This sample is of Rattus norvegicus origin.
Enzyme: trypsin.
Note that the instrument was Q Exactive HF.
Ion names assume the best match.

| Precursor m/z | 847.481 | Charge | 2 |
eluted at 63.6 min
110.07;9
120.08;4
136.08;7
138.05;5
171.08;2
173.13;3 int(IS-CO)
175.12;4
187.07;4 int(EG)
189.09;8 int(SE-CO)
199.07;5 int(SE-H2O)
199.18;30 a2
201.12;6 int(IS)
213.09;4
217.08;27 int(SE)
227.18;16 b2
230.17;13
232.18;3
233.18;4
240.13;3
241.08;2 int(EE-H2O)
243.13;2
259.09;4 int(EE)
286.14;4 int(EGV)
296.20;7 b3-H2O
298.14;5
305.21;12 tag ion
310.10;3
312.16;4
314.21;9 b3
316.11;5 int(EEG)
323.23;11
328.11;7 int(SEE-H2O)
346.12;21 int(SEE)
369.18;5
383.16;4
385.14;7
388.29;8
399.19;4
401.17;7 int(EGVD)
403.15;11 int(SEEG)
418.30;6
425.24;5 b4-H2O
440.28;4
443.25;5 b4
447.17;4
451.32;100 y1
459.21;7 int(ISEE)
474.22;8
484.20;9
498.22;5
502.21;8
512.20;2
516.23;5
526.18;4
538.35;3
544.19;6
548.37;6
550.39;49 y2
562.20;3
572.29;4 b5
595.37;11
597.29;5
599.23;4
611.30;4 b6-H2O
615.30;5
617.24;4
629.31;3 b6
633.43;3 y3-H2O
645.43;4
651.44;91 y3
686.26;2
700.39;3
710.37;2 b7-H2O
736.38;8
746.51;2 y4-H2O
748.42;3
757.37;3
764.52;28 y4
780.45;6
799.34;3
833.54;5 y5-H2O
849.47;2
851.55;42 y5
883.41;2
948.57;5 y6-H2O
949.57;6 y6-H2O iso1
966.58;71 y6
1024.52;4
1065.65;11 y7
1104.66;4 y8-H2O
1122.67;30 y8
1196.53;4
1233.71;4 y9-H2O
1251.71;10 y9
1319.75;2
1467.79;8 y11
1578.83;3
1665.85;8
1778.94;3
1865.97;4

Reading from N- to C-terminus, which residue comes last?
K = lysine.

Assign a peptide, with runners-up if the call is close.
LISEEGVDSLTVK(+304.21) (0.99)

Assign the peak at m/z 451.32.
The ion at m/z 451.32 is y1, corresponding to the last residue (K), charge 1+.

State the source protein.
Mitochondrial proton/calcium exchanger protein (Letm1, Q5XIN6), residues 360 to 372.

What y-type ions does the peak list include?
y1, y2, y3, y4, y5, y6, y7, y8, y9 and y11.

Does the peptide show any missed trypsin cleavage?
No.